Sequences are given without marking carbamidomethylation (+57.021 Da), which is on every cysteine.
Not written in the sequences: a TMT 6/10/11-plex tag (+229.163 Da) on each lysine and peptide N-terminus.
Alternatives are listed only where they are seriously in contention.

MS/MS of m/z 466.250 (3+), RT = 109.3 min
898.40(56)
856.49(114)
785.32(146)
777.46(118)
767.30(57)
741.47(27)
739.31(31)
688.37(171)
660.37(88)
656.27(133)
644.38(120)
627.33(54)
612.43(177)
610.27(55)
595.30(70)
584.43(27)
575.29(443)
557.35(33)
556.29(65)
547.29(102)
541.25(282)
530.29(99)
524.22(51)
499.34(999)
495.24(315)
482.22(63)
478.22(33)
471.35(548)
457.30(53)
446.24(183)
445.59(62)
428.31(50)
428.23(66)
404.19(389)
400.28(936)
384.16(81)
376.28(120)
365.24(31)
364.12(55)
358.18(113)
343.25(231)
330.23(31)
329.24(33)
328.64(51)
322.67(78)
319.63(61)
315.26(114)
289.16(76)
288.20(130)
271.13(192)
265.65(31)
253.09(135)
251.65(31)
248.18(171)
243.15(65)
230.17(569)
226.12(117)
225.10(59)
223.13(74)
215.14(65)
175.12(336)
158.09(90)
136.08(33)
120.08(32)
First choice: LGVIEDHS[Formyl]NR
Probability: 90%
Modified residues: formylation on S8 | Formula: C56[13C]4H98N17[15N]O20 | Share of listed intensity explained: 63% | Bonds covered: 9 of 9 | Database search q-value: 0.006 | Measured neutral mass: 1395.728 Da
Ion assignments:
499.34	b(3)
400.28	b(2)
230.17	intact tag
471.35	a(3)
404.19	y(3)
175.12	y(1)
541.25	y(4)
343.25	b(1)
271.13	y(4)^2
612.43	b(4)
785.32	y(6)
253.09	int. DH
656.27	y(5)
315.26	a(1)
856.49	b(6)
158.09	y(1)-17
384.16	y(6)-18^2
289.16	y(2)
319.63	y(5)-18^2
225.10	int. DH-28
767.30	y(6)-18
898.40	y(7)
524.22	y(4)-17
328.64	y(5)^2
584.43	a(4)
741.47	b(5)

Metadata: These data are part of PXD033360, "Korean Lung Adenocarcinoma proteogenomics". The origin of the sample is Homo sapiens. The sample: material: lung tissue; clinical group: never-smoker lung adenocarcinoma without EGFR or ALK alteration; extract: tryptic peptides, high-pH reversed-phase fraction, global proteome; fraction: 16. Digest: trypsin. Acquired on Q Exactive with HCD.